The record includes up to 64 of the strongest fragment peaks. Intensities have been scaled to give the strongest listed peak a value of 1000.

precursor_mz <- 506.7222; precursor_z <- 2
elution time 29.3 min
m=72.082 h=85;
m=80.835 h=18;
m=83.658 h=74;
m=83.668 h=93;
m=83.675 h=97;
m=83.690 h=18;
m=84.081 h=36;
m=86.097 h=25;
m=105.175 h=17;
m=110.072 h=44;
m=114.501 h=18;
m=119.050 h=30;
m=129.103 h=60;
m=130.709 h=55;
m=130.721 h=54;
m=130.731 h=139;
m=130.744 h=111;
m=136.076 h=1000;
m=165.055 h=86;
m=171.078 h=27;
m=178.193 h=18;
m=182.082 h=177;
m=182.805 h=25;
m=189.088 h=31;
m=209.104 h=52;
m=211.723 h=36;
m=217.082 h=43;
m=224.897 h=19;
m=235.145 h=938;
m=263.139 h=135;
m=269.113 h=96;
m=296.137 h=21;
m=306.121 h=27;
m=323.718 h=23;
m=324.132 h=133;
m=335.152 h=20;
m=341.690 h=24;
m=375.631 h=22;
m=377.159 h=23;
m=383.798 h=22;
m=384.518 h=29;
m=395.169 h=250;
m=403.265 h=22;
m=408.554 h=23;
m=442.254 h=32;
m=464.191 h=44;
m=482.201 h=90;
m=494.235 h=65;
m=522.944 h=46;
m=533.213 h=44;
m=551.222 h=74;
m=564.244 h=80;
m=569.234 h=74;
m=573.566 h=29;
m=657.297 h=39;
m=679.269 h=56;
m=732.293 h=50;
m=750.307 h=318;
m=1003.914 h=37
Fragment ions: imm(V) 72.082, imm(H) 110.072, imm(Y) 136.076, y1 182.082, HA internal 209.104, a2 235.145, b2 263.139, y2 269.113, HAS internal 296.137, ADH internal 324.132, ADHA internal 395.169, y5 564.244, b6 657.297, y6 679.269, y7-H2O 732.293, y7 750.307
Peptide matches:
  YVADHASSY, 0.99
Error: +0.1 ppm | Intensity explained: 65% | From protein: KICSTOR complex protein SZT2 (SZT2, Q5T011) | Location: 3113-3121 | Species: Homo sapiens | Residues the ladder does not order: Y1-V2, H5-A6

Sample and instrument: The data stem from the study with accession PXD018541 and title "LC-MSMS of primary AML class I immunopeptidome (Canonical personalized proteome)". Organism: Homo sapiens. Recorded for this sample: material: xenograft tumor from NSG mouse; clinical group: acute myeloid leukemia; extract: MHC class I peptides. The workflow contained no protease digestion step. Data were collected on Q Exactive HF.